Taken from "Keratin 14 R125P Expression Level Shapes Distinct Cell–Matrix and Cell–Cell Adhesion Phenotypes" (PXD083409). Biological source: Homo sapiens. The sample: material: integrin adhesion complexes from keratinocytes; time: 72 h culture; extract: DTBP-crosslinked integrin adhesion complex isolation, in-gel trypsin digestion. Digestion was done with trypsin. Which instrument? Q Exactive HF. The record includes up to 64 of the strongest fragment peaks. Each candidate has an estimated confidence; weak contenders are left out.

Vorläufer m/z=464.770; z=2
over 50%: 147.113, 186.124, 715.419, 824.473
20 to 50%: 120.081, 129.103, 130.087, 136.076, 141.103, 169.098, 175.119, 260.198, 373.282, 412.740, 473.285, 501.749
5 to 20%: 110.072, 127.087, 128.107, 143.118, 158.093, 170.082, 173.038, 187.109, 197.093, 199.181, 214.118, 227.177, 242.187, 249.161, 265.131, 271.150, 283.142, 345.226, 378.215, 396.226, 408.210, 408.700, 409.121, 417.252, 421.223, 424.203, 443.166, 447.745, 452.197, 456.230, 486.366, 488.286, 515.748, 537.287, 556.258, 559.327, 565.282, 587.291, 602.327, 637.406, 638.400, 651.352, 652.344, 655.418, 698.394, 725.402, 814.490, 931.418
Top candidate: ANPC(cam)IILK [high, 95%]
Mods: carbamidomethylation on C4
Molecular formula: C41H73N11O11S
Cleavages seen: 5 of 7
Organism: Homo sapiens
Order taken from the database: A1-P3
Explained peaks:
147.113 y1
129.103 y1-H2O
260.198 y2
130.087 y1-NH3
373.282 y3
486.366 y4
158.093 a2
556.258 b5
242.187 y2-H2O
265.131 b3-H2O
283.142 b3